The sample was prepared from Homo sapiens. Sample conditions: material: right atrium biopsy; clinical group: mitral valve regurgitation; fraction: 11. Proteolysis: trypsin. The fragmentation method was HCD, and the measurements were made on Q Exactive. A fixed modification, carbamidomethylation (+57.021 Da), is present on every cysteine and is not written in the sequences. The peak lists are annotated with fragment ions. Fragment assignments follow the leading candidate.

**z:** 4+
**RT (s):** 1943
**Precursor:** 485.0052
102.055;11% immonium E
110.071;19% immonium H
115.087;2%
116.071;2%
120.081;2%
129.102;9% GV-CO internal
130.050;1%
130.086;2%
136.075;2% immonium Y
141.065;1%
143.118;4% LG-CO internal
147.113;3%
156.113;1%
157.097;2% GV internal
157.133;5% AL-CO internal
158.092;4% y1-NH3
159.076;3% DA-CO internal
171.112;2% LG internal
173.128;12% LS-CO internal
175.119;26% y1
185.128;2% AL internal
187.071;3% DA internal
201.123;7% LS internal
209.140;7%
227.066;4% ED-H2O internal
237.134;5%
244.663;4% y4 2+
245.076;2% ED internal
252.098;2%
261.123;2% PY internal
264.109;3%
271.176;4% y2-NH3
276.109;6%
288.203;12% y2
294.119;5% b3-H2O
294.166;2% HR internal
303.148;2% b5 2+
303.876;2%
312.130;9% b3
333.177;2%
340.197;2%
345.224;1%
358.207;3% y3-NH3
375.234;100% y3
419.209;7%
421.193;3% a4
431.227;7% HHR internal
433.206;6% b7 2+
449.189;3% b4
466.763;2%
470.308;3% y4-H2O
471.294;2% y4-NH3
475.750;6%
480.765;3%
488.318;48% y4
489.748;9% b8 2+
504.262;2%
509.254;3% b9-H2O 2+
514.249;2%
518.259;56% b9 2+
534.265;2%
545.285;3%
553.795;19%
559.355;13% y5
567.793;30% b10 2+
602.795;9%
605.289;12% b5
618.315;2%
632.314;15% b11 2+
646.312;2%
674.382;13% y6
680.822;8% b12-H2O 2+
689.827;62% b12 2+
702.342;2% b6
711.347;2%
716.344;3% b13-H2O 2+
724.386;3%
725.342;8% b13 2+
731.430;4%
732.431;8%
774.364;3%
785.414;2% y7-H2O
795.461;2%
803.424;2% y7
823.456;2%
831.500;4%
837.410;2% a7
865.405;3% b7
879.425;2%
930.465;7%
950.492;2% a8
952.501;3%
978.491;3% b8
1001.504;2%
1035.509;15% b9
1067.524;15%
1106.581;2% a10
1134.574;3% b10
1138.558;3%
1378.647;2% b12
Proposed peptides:
* SSHHRPYLGVEDALSIR - 99%
Modified residues: none | Error: +0.1 ppm | Intensity explained: 78% | Bonds covered: 14 of 16 | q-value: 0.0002 | Observed mass: 1935.992 Da | Order not fixed by the main ion series: S1-H3